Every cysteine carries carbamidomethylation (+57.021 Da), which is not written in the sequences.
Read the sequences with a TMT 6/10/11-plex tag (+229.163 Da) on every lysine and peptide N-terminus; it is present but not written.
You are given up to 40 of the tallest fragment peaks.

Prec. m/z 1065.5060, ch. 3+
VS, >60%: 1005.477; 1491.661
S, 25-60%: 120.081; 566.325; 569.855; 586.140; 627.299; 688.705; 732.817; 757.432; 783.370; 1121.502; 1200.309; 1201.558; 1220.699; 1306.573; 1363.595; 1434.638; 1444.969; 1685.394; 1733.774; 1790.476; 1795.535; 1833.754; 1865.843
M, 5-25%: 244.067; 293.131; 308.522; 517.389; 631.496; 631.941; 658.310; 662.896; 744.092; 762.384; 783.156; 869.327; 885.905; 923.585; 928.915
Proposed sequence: AHQGCFVDGLFLEGAGWDNENSCLIR
Confidence: 90%
Modifications: only the fixed ones; Intensity explained: 40%; From protein: Dynein heavy chain, axonemal (MGAL_10B089675, A0A8B6FDU3); Measured neutral mass: 3193.496 Da
Interpreted peaks:
762.38: y6
1005.48: y8
1306.57: y10
1363.60: y11
1434.64: y12
1491.66: y13
1733.77: y15
566.33: b3
783.37: b5
1201.56: b9
120.08: imm. F

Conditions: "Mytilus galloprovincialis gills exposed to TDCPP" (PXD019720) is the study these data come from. Taxon: Mytilus galloprovincialis. The sample: run type: fraction series; material: gills; mixed conditions: control, solvent control (acetone) and TDCPP 10 µg/L at 7 and 28 days; extract: high pH reversed-phase peptide fraction; fraction: fraction 4. enzyme=trypsin. MS used: LTQ Orbitrap Elite.